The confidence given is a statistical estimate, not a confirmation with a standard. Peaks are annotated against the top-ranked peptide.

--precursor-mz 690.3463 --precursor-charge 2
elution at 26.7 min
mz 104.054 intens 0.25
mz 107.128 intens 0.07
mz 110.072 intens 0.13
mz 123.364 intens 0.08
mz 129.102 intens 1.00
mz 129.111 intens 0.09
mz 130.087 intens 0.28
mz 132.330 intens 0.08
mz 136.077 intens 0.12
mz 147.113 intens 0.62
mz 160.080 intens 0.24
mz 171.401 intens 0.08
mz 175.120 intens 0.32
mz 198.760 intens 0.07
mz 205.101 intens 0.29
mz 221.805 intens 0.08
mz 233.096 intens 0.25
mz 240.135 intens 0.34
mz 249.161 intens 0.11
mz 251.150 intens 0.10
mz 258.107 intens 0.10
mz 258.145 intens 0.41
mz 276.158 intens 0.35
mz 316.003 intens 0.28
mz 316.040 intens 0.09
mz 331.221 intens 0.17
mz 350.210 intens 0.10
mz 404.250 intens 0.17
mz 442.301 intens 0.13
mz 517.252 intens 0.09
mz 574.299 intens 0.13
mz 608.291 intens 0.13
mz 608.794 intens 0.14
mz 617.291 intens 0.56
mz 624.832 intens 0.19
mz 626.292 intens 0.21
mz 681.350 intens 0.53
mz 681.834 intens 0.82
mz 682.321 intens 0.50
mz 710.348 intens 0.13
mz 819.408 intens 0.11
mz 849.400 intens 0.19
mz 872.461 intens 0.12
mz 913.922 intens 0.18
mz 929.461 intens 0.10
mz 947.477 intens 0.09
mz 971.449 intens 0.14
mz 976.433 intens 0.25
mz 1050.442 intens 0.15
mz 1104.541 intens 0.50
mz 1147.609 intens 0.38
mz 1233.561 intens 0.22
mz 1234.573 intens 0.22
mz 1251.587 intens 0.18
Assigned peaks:
ion	m/z
y(1) +K	147.113
y(2) +E	276.158
y(3) +K	404.250
y(7)	947.477
y(9) +SI	1147.609
y(9)++	574.299
y(10)++ +T	624.832
b(2) +MT	233.096
b(8)	976.433
b(9) +K	1104.541
b(10) +E	1233.561
b(10)++	617.291
y(1)-H2O	129.102
y(1)-NH3	130.087
y(2)-H2O	258.145
y(7)-H2O	929.461
b(10)-H2O++	608.291
a(2)	205.101
parent-H2O++	681.350
parent-NH3++	681.834
M immonium	104.054
b(10)-H2O++ isotope	608.794
b(10) isotope	1234.573
Best match: MTSIEREEKEK (0.99)
Calculated mass: 1378.6762 Da | Error: +1.3 ppm | Matched intensity: 62% | Observed mass: 1378.678 Da

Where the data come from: Species listed for the study: Homo sapiens and Mus musculus. Protein cleavage by trypsin. The instrument in this experiment was Q Exactive.